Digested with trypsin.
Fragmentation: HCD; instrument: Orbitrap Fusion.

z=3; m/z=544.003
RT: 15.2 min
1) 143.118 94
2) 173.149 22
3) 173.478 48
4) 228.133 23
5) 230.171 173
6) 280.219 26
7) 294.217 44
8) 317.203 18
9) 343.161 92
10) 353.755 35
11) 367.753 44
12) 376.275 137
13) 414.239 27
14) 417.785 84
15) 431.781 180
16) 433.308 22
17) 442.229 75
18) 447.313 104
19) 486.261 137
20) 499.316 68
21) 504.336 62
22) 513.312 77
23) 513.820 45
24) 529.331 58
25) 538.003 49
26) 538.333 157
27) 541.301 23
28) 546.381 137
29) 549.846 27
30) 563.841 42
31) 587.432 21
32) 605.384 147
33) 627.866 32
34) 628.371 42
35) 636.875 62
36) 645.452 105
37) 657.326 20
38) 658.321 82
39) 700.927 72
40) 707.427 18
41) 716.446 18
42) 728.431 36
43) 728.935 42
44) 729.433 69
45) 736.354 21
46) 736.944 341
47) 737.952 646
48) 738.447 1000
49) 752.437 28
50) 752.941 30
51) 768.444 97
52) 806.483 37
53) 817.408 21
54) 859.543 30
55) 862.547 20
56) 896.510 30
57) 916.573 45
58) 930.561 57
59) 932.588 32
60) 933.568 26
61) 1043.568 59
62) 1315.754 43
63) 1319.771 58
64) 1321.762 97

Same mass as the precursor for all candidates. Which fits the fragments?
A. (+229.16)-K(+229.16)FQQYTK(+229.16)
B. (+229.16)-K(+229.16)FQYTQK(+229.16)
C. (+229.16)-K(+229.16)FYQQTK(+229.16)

Answer: B ((+229.16)-K(+229.16)FQYTQK(+229.16)).

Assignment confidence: 99%
Peak assignments:
y(1)	376.275
y(2)	504.336
y(3)	605.384
y(4)	768.444
y(5)	896.510
y(6)	1043.568
b(1)	587.432
b(1)^2	294.217
b(2)^2	367.753
b(3)	862.547
b(3)^2	431.781
b(4)^2	513.312
b(5)^2	563.841
b(6)^2	627.866
precursor-18^3	538.003
precursor-17^3	538.333
cleaved tag	230.171
b(6)^2 isotope	628.371